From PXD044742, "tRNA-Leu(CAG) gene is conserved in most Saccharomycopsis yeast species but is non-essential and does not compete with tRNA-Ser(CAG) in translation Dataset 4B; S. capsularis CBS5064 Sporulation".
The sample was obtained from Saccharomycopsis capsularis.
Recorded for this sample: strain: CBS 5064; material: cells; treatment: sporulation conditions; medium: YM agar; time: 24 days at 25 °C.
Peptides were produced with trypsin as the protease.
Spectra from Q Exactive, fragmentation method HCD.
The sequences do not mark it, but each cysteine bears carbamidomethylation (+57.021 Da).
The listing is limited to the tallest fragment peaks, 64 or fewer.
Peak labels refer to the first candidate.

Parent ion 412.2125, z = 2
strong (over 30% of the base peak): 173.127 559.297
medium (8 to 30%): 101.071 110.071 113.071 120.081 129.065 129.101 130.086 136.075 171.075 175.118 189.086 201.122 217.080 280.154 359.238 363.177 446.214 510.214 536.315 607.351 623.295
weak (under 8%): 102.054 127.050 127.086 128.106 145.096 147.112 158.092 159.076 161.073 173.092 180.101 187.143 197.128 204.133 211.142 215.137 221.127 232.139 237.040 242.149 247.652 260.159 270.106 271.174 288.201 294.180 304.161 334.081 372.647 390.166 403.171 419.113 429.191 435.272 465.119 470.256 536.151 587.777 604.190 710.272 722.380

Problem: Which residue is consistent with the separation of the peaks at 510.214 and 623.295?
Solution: The difference is 113.081, which corresponds to leucine or isoleucine (L/I), residue mass 113.084.

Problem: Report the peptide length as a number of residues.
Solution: Number of residues: 7.

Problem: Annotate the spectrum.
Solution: 175.118: y1, 232.139: y2, 363.177: y3, 510.214: y4, 623.295: y5, 201.122: b2, 158.092: y1-NH3, 446.214: y4-CH4SO, 559.297: y5-CH4SO, 173.127: a2

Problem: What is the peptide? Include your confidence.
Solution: TVLM[Oxidation]MGR
ID confidence: 95%

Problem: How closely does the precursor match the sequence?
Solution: Against the calculated m/z of 412.2119, the error is +1.5 ppm.

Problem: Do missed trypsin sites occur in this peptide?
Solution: Zero missed sites.

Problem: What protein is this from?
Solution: Elongation factor 2 (DASC09_040460, A0AAV5QQ82, Saccharomycopsis crataegensis), residues 434 to 440.